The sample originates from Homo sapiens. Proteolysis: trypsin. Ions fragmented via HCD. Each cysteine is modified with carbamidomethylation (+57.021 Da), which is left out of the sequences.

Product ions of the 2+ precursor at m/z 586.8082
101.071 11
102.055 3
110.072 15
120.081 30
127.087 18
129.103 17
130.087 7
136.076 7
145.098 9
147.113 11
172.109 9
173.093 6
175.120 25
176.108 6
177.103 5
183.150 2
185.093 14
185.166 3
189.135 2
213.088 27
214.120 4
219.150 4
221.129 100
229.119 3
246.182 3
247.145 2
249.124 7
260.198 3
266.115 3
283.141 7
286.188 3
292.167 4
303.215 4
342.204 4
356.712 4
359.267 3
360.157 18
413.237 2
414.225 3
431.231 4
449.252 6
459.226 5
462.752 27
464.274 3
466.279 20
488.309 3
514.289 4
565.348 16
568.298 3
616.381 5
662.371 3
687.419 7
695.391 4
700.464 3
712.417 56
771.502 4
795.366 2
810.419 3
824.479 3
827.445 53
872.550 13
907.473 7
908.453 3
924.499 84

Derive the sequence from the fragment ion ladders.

The precursor m/z of 586.8082 at charge 2+ translates to a neutral mass of 1171.602 Da.

Start at 19.018 (water plus a proton) and follow the y series from the C-terminus:
y1 175.120: +156.102 = R
y2 303.215: +128.095 = K
y3 466.279: +163.064 = Y
y4 565.348: +99.069 = V
y5 712.417: +147.069 = F
y6 827.445: +115.028 = D
y7 924.499: +97.054 = P
What is left from the last y ion to MH+: 248.11 = perhaps F + T (order unknown)

That gives [248.11 Da]PDFVYKR; these steps do not settle the rest.

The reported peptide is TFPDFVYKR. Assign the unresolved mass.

248.11 = TF (calculated 248.116)
The peptide's calculated mass is 1171.603 Da.

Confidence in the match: confident
Identified fragments: 175.120 -> y1 +R | 303.215 -> y2 +K | 466.279 -> y3 +Y | 565.348 -> y4 +V | 712.417 -> y5 +F | 356.712 -> y5++ | 827.445 -> y6 +D | 414.225 -> y6++ | 924.499 -> y7 +P | 462.752 -> y7++ | 249.124 -> b2 +TF | 286.188 -> y2-NH3 | 449.252 -> y3-NH3 | 695.391 -> y5-NH3 | 810.419 -> y6-NH3 | 907.473 -> y7-NH3 | 221.129 -> a2 | 185.093 -> int(PD-CO) | 213.088 -> int(PD) | 219.150 -> int(FV-CO) | 247.145 -> int(FV) | 292.167 -> int(YK) | 360.157 -> int(FPD) | 459.226 -> int(PDFV) | 120.081 -> immonium F | 136.076 -> immonium Y